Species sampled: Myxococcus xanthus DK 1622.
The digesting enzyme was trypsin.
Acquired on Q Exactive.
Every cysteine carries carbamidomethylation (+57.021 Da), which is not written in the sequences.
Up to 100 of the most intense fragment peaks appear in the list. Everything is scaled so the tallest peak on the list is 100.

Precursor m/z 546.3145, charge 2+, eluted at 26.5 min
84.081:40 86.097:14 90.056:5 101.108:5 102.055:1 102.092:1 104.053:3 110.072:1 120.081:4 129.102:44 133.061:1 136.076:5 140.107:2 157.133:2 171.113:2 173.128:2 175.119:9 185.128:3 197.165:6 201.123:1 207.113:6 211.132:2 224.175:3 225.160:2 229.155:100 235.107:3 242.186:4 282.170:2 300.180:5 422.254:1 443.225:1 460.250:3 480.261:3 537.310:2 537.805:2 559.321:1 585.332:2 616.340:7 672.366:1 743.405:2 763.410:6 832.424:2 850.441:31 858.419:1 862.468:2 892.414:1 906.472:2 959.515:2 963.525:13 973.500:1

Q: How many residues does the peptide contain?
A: 10 residues.

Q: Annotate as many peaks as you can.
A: y_1 +R 175.12 | y_4 +GVE 460.25 | y_5 +V 559.32 | y_6 +G 616.34 | y_7 +F 763.41 | y_8 +S 850.44 | y_9 +L 963.53 | b_2 +KL 242.19 | y_4-NH3 443.23 | y_8-H2O 832.42 | b_2-H2O 224.18 | b_2-NH3 225.16 | b_7-NH3 672.37 | a_1 101.11 | p-H2O^2 537.31 | p-NH3^2 537.81 | imm(K-NH3) 84.08 | imm(L/I) 86.10 | imm(E) 102.06 | imm(F) 120.08

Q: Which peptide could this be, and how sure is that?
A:
* KLSFGVGVER (0.99)

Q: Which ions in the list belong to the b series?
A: b2.

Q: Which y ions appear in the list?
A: y1, y4, y5, y6, y7, y8 and y9.

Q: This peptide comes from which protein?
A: Large ribosomal subunit protein bL19 (rplS, Q1D6I1), residues 64 to 73.

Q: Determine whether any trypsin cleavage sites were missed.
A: Missed cleavage count: 1; located after K1.